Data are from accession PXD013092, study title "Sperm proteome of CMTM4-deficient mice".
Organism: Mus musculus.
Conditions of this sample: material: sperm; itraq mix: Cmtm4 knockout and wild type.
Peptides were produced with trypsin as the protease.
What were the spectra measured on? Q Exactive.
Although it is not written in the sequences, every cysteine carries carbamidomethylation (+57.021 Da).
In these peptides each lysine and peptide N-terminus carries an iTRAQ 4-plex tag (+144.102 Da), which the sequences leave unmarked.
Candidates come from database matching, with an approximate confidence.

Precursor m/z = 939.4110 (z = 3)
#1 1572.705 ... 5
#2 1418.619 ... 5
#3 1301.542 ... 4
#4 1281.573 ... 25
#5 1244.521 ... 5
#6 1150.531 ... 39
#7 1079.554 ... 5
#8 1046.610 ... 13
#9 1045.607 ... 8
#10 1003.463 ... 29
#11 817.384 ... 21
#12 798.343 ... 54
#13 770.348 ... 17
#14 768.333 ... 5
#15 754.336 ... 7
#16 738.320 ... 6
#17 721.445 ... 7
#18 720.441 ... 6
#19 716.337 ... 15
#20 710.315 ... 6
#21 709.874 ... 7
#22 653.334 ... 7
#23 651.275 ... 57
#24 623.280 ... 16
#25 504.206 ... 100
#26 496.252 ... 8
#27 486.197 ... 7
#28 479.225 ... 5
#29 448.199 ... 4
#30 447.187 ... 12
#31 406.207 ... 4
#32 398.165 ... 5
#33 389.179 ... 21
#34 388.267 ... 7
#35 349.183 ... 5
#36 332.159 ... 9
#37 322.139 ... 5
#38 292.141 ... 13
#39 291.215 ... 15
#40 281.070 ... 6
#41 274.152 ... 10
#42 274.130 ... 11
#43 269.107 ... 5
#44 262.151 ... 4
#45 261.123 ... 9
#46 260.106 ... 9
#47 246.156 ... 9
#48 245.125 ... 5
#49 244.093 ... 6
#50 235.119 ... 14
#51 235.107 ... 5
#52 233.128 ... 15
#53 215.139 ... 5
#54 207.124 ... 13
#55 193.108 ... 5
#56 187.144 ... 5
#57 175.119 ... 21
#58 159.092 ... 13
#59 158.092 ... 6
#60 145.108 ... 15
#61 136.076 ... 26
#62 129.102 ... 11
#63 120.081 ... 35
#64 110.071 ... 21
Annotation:
* 175.119 = y1 +R
* 262.151 = y2 +S
* 349.183 = y3 +S
* 496.252 = y4 +F
* 716.337 = y6 +GY
* 817.384 = y7 +T
* 1003.463 = y8 +W
* 1150.531 = y9 +F
* 1281.573 = y10 +M
* 1418.619 = y11 +H
* 1572.705 = y13 +GP
* 274.152 = b1 +E
* 389.179 = b2 +D
* 504.206 = b3 +D
* 651.275 = b4 +F
* 798.343 = b5 +F
* 1244.521 = b9
* 1301.542 = b10 +G
* 768.333 = b12++ +PH
* 158.092 = y1-NH3
* 245.125 = y2-NH3
* 332.159 = y3-NH3
* 479.225 = y4-NH3
* 486.197 = b3-H2O
* 246.156 = a1
* 623.280 = a4
* 770.348 = a5
* 207.124 = int. PH-CO
* 233.128 = int. PY-CO
* 235.107 = int. YA
* 235.119 = int. PH
* 244.093 = int. ADG
* 261.123 = int. PY
* 269.107 = int. HM
* 292.141 = int. GPH
* 322.139 = int. TGY
* 447.187 = int. PYAD
* 110.071 = Imm-H
* 120.081 = Imm-F
* 136.076 = Imm-Y
* 159.092 = Imm-W
* 145.108 = whole tag
Putative IDs:
* EDDFFPYADGPHMFWTGYFSSR (confidence 99%)
Molecular formula: C130[13C]3H170N29[15N]O37S | Precursor error: -0.8 ppm | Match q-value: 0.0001 | Source protein: Lysosomal alpha-mannosidase (Man2b1, O09159) | Observed mass: 2815.211 Da